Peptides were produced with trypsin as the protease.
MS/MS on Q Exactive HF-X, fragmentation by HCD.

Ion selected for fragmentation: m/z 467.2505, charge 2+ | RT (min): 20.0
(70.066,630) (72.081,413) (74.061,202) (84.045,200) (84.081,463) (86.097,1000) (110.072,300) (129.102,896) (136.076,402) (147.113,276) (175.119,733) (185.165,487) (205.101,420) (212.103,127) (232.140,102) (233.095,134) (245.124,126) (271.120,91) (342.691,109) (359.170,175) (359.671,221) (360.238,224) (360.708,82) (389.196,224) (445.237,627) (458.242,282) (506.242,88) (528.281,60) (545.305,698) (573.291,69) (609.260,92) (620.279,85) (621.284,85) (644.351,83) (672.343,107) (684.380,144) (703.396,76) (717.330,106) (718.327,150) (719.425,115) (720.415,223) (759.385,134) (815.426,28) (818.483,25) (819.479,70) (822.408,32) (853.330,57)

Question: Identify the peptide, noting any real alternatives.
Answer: TMRPSVSR
Confidence in the match: firm, 98%

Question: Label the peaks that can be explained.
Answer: 70.066 imm(P); 72.081 imm(V); 74.061 a1; 175.119 y1; 205.101 a2; 233.095 b2; 245.124 y2-NH3; 342.691 y6-NH3++; 389.196 b3; 458.242 parent-H2O++; 528.281 y5-NH3; 545.305 y5; 573.291 b5; 644.351 a6; 672.343 b6; 684.380 y6-NH3; 759.385 b7; 815.426 y7-NH3

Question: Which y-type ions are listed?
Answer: y1 and y5.

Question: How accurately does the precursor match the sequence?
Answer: Compared with the calculated m/z (467.2504), the error amounts to +0.3 ppm.